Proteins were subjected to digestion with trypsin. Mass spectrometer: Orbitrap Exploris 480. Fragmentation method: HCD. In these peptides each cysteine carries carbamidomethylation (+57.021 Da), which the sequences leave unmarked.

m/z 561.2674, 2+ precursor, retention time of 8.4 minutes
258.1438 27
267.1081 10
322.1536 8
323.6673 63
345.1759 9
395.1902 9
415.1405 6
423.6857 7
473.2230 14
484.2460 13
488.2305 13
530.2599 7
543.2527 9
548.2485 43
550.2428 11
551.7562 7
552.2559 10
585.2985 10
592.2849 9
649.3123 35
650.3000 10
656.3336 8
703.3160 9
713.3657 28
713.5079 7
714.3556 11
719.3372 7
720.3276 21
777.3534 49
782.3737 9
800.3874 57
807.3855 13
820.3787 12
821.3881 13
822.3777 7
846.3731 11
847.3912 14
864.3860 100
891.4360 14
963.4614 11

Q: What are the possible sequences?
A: SAVSGATPEM[Oxidation]R (very high, 99%)

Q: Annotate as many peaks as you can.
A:
258.1438  b3
322.1536  y2
345.1759  b4
473.2230  y9-H2O²⁺
548.2485  y4
552.2559  prec-H2O²⁺
585.2985  y5-CH4SO
656.3336  y6-CH4SO
720.3276  y6
777.3534  y7
782.3737  b9-H2O
800.3874  y8-CH4SO
846.3731  y8-H2O
864.3860  y8
963.4614  y9